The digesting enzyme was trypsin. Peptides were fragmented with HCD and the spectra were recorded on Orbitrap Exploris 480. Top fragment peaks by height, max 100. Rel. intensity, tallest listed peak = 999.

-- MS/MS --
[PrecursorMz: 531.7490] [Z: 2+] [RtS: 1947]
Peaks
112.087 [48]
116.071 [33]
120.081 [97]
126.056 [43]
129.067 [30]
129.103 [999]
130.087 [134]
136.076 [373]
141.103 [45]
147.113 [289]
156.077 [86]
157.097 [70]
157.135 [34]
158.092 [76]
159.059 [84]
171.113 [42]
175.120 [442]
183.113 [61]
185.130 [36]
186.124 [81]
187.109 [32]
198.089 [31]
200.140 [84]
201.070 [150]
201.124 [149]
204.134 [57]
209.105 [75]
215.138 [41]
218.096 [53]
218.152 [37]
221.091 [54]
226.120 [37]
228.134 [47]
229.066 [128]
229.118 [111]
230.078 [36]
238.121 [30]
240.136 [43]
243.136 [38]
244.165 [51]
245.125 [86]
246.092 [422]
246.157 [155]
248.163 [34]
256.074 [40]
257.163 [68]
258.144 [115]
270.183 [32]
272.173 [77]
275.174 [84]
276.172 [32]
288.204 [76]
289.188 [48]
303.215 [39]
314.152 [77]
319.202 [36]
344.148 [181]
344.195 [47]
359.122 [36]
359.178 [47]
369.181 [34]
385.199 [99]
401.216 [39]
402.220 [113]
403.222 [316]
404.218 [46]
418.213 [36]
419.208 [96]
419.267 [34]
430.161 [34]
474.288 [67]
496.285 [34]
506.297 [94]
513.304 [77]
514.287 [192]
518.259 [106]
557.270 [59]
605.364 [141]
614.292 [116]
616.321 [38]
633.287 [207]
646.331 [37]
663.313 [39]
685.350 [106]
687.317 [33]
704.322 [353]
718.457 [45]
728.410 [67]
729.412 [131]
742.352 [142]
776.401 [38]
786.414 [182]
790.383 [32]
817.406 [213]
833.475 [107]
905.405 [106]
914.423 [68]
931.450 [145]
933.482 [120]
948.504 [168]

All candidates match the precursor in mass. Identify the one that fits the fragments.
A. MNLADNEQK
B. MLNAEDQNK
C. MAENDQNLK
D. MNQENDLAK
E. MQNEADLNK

A fits best. b and y ions that find a matching peak: 10 for A, 5 for B, 2 for C, 5 for D and 2 for E.

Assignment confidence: 99%
Assignments:
ion	m/z
y1-H2O	129.103
y1-NH3	130.087
y1	147.113
a2	218.096
b2-NH3	229.066
b2	246.092
y2-H2O	257.163
y2-NH3	258.144
y2	275.174
y6-NH3(2+)	344.148
internal DNE	359.122
b3	359.178
y3	404.218
internal ADNE	430.161
y4	518.259
y5	633.287
y6	704.322
y7	817.406
y8-NH3	914.423
y8	931.450